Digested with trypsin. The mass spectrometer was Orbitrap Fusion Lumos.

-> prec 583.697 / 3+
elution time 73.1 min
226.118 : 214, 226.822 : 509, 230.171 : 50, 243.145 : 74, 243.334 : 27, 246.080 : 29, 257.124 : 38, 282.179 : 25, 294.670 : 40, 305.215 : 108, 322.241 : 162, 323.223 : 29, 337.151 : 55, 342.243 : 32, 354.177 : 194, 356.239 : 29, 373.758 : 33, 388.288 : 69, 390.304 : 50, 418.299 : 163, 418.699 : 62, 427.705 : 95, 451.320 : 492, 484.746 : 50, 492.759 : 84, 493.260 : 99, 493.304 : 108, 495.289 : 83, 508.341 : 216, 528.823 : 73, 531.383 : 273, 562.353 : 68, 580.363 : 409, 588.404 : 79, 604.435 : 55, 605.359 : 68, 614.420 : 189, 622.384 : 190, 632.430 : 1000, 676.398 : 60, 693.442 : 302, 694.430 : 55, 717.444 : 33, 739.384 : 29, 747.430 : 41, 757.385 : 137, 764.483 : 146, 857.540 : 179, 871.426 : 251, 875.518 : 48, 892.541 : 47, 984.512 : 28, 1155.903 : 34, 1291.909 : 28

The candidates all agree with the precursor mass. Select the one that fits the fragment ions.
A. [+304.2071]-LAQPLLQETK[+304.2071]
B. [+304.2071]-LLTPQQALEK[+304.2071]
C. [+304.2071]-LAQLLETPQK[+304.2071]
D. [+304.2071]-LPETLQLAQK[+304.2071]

Option B. Counting the matched b and y ions gives 2 for A, 9 for B, 2 for C and 2 for D.

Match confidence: high
Assigned peaks: 632.430: b3 | 451.320: y1 | 580.363: y2 | 693.442: y3 | 531.383: b2 | 226.118: internal PQ | 354.177: internal PQQ | 614.420: b3-18 | 857.540: b5 | 418.299: b1 | 764.483: y4 | 305.215: whole tag | 562.353: y2-18 | 604.435: a3 | 390.304: a1 | 875.518: y5-17 | 892.541: y5 | 257.124: internal QQ